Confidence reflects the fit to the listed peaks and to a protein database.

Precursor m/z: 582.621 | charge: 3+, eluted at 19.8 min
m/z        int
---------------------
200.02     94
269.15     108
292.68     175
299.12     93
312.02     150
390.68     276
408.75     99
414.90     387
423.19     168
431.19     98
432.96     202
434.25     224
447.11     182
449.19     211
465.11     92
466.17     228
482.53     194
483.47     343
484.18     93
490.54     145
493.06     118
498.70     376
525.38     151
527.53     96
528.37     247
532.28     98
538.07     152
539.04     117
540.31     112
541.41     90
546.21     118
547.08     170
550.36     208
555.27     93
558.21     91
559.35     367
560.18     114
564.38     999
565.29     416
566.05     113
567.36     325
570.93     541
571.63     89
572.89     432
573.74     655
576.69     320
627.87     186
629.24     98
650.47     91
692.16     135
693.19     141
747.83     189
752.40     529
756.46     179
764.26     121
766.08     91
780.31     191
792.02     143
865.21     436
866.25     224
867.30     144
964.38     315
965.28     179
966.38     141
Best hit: YAQEHHLSPVHQSGR (99%)
Chemical formula: C75H112N26O23
Calculated monoisotopic mass: 1744.8394 Da
Matched intensity: 20%
Bond coverage: 7 of 14
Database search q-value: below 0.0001
Taxon: Escherichia coli
Residues the ladder does not order: Q3-E4, H6-S8, V10-H11, Q12-R15
Fragment ions: b(10)-H2O++ = 572.89; y(10)++ = 559.35; precursor-H2O+++ = 576.69; y(7)++ = 390.68; y(8)++ or b(11)+++ = 434.25; y(7)+ = 780.31; y(11)++ = 627.87; y(4)+ = 447.11; y(13)++ = 756.46; y(14)++ = 792.02; b(9)++ = 532.28; b(5)+ = 629.24; b(11)++ = 650.47

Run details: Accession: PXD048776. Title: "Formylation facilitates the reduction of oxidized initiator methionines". The origin of the sample is Escherichia coli. Recorded for this sample: method: C18 nanoLC, Orbitrap Fusion Lumos, positive mode, DDA CID. Cleavage enzyme: trypsin. Dissociation method: CID. Fragment tolerance: 0.5 m/z.